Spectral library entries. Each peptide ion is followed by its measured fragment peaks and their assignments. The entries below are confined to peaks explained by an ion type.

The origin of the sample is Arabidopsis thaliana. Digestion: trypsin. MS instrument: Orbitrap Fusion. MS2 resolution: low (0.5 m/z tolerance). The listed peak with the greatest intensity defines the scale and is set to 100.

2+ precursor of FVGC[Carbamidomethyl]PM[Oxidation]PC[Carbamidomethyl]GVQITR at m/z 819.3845
588.04 -> I=100 y10++
1174.64 -> I=90 y10
930.59 -> I=78 y8
1175.67 -> I=48 y10 isotope
931.55 -> I=35 y8 isotope
811.23 -> I=28 precursor-NH3++
219.20 -> I=25 a2
247.20 -> I=22 b2
436.30 -> I=16 a4
464.29 -> I=15 b4
668.07 -> I=15 y11++
1391.68 -> I=15 y12
708.32 -> I=12 b6
304.17 -> I=11 b3
517.37 -> I=10 y4
276.19 -> I=10 y2 or a3
696.55 -> I=10 y12++
673.49 -> I=9 y6
1392.81 -> I=9 y12 isotope
175.11 -> I=9 y1
1077.61 -> I=6 y9
389.33 -> I=6 y3
539.41 -> I=5 y9++
Estimated confidence: 99%

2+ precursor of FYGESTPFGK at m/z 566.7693
822.44 -> I=100 y8
283.21 -> I=79 a2
136.16 -> I=50 immonium Y
823.41 -> I=41 y8 isotope
311.20 -> I=38 b2
448.36 -> I=27 y4
558.09 -> I=19 precursor-H2O++
636.38 -> I=18 y6
985.52 -> I=16 y9
129.22 -> I=15 y1-H2O
549.24 -> I=12 y5
147.12 -> I=10 y1
986.47 -> I=10 b9
765.41 -> I=9 y7
449.34 -> I=9 y4 isotope
204.19 -> I=8 y2
368.21 -> I=8 b3
493.51 -> I=7 y9++
497.33 -> I=6 b4
766.37 -> I=5 y7 isotope
Estimated confidence: 99%

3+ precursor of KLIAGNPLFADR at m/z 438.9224
508.34 -> I=100 y4
597.43 -> I=54 b6
175.27 -> I=30 y1
509.32 -> I=28 y4 isotope
361.23 -> I=24 y3
598.40 -> I=17 b6 isotope
621.33 -> I=12 y5
272.26 -> I=11 y2-H2O
120.25 -> I=11 immonium F
359.84 -> I=10 y6++
483.39 -> I=7 b5
718.42 -> I=6 y6
622.32 -> I=4 y5 isotope
807.60 -> I=3 b8
603.34 -> I=3 y5-H2O
808.76 -> I=1 b8 isotope
Estimated confidence: 99%

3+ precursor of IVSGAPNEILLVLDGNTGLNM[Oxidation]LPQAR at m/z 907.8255
471.35 -> I=100 y4
185.17 -> I=50 a2
1015.57 -> I=45 y9
994.67 -> I=41 b10
213.16 -> I=35 b2
845.55 -> I=31 y7
175.24 -> I=25 y1
472.34 -> I=25 y4 isotope
584.48 -> I=23 y5
428.33 -> I=23 b5
1107.77 -> I=23 b11
863.63 -> I=22 b9-H2O
995.76 -> I=20 b10 isotope
977.76 -> I=20 y18++
357.25 -> I=19 b4 or y3-NH3
400.36 -> I=19 a5
1206.87 -> I=18 b12
1402.74 -> I=18 y13
1403.79 -> I=17 y13 isotope
300.18 -> I=15 b3
Estimated confidence: 99%

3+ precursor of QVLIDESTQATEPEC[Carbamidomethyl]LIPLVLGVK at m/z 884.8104
669.69 -> I=100 y12++
1337.89 -> I=61 y12
725.58 -> I=54 y7
1338.89 -> I=33 y12 isotope
838.61 -> I=24 y8
726.53 -> I=21 y7 isotope
1111.81 -> I=19 y10
951.71 -> I=13 y9
416.40 -> I=12 y4
839.62 -> I=12 y8 isotope
1297.70 -> I=12 b12-H2O
341.23 -> I=12 b3
1315.77 -> I=10 b12
1112.90 -> I=10 y10 isotope
1085.64 -> I=9 b10
476.40 -> I=9 y9++
698.49 -> I=9 b6
200.19 -> I=9 a2
785.54 -> I=9 b7
303.32 -> I=8 y3
1014.65 -> I=8 b9
1298.74 -> I=8 b12-H2O isotope
437.34 -> I=8 b4-NH3
660.60 -> I=8 y12-H2O++
Estimated confidence: 99%

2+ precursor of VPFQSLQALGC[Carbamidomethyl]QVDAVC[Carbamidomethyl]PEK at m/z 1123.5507
373.18 -> I=100 y3
1262.64 -> I=86 y11
533.23 -> I=67 y4
1074.30 -> I=56 y19++
1114.80 -> I=54 precursor-H2O++
871.51 -> I=54 b8
1263.65 -> I=53 y11 isotope
1375.79 -> I=50 y12
984.51 -> I=42 b9
800.42 -> I=41 b7
1447.78 -> I=36 y13 isotope
1446.75 -> I=35 y13
472.44 -> I=30 b4
985.57 -> I=29 b9 isotope
703.37 -> I=29 y6
1574.93 -> I=24 y14
1045.59 -> I=23 y9
559.18 -> I=20 b5
534.23 -> I=19 y4 isotope
818.42 -> I=19 y7
854.44 -> I=19 b8-NH3
1205.37 -> I=18 y10
1376.73 -> I=18 y12 isotope
541.45 -> I=17 b5-H2O
772.56 -> I=16 a7
542.19 -> I=15 b5-NH3
197.24 -> I=15 b2
1329.88 -> I=14 b12
374.17 -> I=13 y3 isotope
1575.80 -> I=13 y14 isotope
Estimated confidence: 99%